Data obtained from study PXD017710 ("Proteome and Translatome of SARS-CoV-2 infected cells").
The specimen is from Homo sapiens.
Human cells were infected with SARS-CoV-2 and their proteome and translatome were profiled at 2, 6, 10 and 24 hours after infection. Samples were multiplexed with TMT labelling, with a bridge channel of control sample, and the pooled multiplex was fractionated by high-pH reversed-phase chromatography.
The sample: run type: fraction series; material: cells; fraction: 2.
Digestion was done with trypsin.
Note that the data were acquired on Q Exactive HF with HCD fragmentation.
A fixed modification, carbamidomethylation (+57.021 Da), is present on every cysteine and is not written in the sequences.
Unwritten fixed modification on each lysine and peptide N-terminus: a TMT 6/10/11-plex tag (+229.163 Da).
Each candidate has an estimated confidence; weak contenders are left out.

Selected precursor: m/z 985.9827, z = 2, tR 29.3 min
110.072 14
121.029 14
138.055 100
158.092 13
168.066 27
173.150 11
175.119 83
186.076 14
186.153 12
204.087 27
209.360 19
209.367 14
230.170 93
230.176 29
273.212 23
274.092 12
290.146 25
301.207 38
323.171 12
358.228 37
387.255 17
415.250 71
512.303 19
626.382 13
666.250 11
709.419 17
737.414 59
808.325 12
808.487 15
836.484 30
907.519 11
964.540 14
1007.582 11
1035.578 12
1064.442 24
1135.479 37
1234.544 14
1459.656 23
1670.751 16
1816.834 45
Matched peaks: [(175.119, "y1"), (290.146, "y2"), (666.250, "y5"), (808.325, "y7"), (1064.442, "y10"), (1135.479, "y11"), (1234.544, "y12"), (1459.656, "y14"), (1670.751, "y17"), (301.207, "b1"), (358.228, "b2"), (415.250, "b3"), (512.303, "b4"), (737.414, "b6"), (836.484, "b7"), (907.519, "b8"), (964.540, "b9"), (1035.578, "b10"), (158.092, "y1-NH3"), (273.212, "a1"), (387.255, "a3"), (709.419, "a6"), (808.487, "a7"), (1007.582, "a10"), (323.171, "int. PPQ"), (230.170, "tag ion")]
Sequence: AGGPPQVAGAQAACSEDR, probability 0.99
Precursor mass error: +1.5 ppm | Cleavages seen: 13 of 17 | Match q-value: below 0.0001 | Protein match: Centromere protein H (CENPH, Q9H3R5) | Protein's organism: Homo sapiens | Measured neutral mass: 1969.951 Da